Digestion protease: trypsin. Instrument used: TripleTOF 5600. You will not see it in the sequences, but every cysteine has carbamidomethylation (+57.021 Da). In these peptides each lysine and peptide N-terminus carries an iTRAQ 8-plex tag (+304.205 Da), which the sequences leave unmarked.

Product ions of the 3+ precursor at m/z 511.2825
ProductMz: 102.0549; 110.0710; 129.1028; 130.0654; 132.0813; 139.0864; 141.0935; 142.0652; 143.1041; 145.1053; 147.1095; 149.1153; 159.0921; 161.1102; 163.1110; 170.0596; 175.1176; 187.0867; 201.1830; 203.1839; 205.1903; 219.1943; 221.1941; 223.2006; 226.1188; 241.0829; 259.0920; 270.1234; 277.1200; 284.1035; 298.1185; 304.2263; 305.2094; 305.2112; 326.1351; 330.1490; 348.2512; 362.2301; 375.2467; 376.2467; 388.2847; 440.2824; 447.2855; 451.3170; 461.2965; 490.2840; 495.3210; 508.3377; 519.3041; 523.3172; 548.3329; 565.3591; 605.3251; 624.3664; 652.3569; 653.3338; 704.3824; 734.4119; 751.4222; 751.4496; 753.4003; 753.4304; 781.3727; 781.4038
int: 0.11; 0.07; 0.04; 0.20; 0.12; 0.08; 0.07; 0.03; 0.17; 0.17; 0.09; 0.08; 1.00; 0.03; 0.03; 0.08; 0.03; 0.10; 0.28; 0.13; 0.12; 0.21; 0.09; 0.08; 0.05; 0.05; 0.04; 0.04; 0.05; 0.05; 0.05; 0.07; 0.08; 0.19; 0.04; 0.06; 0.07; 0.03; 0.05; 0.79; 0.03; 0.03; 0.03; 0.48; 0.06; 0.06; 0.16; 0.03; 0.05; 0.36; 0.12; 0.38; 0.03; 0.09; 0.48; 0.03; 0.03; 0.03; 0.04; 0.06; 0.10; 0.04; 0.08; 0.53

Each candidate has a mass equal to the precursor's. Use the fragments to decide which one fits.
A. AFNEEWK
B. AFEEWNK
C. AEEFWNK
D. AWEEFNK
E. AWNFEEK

B (AFEEWNK).

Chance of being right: 0.99
Fragment matches:
102.0549 → Imm-E
159.0921 → Imm-W
241.0829 → internal EE-H2O
259.0920 → internal EE
277.1200 → internal FE
305.2112 → tag ion
348.2512 → a1
376.2467 → b1
451.3170 → y1
495.3210 → a2
523.3172 → b2
548.3329 → y2-NH3
565.3591 → y2
624.3664 → a3
652.3569 → b3
734.4119 → y3-NH3
751.4496 → y3
781.4038 → b4